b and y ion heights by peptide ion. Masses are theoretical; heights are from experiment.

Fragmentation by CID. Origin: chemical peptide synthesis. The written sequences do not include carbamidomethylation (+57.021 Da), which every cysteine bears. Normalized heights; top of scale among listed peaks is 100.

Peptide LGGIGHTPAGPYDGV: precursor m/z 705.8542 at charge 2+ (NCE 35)
228.134 1 b3
290.135 18 y3
341.218 8 b4
367.203 6 b8^2
398.240 4 b5
431.233 8 b10^2
453.198 8 y4
507.238 8 y10^2
535.299 28 b6
550.251 46 y5
561.291 26 b12^2
592.291 82 y12^2
607.272 88 y6
618.804 100 b13^2
636.346 58 b7
647.315 90 b14^2
649.312 47 y14^2
678.309 87 y7
733.399 10 b8
775.362 57 y8
804.436 88 b9
861.458 51 b10
876.410 21 y9
958.510 11 b11
1013.469 7 y10
1070.490 24 y11
1121.574 77 b12
1183.574 1 y12
1236.601 2 b13
1240.596 1 y13
1293.622 3 b14
1297.617 1 y14

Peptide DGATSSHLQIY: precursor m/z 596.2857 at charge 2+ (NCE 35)
173.056 1 b2
182.081 10 y1
244.093 3 b3
295.165 32 y2
337.187 1 y5^2
345.140 3 b4
385.177 1 b8^2
423.224 2 y3
424.219 1 y7^2
432.173 1 b5
449.207 17 b9^2
474.743 2 y8^2
505.749 100 b10^2
510.261 1 y9^2
519.205 1 b6
536.308 2 y4
538.772 1 y10^2
656.263 3 b7
673.367 1 y5
760.399 3 y6
769.348 5 b8
847.431 7 y7
897.406 92 b9
948.479 7 y8
1010.490 62 b10
1019.516 1 y9

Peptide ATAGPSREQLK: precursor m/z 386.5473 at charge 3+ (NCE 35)
147.113 1 y1
173.092 9 b2
244.129 1 b3
260.197 1 y2
301.151 1 b4
321.172 1 b7^2
337.203 1 y5^2
380.719 85 y6^2
388.255 1 y3
429.246 3 y7^2
449.723 1 b9^2
457.756 9 y8^2
485.235 1 b6
493.275 100 y9^2
506.265 1 b10^2
517.298 1 y4
543.799 5 y10^2
760.431 1 y6
857.484 1 y7
898.438 1 b9
914.505 1 y8